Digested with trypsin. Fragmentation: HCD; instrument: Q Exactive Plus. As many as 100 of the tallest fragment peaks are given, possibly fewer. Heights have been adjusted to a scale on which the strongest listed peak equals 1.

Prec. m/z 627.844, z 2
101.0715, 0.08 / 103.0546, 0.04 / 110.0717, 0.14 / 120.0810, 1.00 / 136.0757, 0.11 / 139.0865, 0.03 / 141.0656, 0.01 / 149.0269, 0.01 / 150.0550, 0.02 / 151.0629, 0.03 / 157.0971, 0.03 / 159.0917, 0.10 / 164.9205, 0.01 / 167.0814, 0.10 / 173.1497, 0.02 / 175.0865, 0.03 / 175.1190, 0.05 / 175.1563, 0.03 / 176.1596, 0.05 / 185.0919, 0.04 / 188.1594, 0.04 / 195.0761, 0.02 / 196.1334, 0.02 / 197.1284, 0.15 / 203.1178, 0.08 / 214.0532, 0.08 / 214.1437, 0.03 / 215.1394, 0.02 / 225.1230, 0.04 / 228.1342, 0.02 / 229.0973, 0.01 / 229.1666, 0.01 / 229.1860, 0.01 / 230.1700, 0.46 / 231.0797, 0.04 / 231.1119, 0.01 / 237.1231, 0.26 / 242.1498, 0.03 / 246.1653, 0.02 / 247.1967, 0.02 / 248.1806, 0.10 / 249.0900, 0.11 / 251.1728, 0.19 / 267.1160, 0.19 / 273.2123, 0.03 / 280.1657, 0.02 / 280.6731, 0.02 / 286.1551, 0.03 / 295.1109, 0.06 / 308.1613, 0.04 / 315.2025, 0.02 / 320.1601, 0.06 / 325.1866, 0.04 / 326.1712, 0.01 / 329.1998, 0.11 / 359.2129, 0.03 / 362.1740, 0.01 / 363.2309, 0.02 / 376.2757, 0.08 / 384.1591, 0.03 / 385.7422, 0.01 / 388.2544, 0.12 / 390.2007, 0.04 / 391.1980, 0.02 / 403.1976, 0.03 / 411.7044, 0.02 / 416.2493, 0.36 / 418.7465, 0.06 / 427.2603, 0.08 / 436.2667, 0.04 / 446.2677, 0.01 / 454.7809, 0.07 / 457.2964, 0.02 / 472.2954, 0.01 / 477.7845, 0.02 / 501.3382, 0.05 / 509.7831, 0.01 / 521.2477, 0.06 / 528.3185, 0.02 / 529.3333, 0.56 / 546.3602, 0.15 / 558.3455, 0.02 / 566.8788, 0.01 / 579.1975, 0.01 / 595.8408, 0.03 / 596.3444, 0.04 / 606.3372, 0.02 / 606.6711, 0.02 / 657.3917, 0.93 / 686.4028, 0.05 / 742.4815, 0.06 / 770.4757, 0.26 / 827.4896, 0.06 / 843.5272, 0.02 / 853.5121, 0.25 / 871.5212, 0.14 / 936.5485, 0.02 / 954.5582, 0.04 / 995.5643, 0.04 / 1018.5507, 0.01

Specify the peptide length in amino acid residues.
Number of residues: 8.

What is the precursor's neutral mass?
In daltons, 1253.673, from (m/z − 1.00728) × 2.

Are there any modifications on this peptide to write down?
Yes, it bears a TMT 6/10/11-plex tag on the N-terminus and oxidation on M6.

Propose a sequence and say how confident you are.
[TMT6plex]-WLQLTM[Oxidation]FA (prob. 90%)

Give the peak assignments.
{"y2+": 237.1231, "y3+": 384.1591, "b1+": 416.2493, "b2+": 529.3333, "b3+": 657.3917, "b4+": 770.4757, "b5+": 871.5212, "b6+": 1018.5507, "y3-CH4SO+": 320.1601, "b5-H2O+": 853.5121, "b6-CH4SO+": 954.5582, "a1+": 388.2544, "a2+": 501.3382, "a4+": 742.4815, "a5+": 843.5272, "precursor-CH4SO++": 595.8408, "int(LT-H2O)": 197.1284, "int(LT)": 215.1394, "int(TM[Oxidation]-H2O)": 231.0797, "int(LQ)": 242.1498, "int(TM[Oxidation])": 249.0900, "int(M[Oxidation]F-CO)": 267.1160, "int(M[Oxidation]F)": 295.1109, "int(LTM[Oxidation])": 362.1740, "imm Q": 101.0715, "imm F": 120.0810, "imm W": 159.0917, "whole tag": 230.1700, "precursor-CH4SO++ 13C": 596.3444}

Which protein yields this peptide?
Calpain-1 catalytic subunit (Capn1, O35350), residues 706 to 713.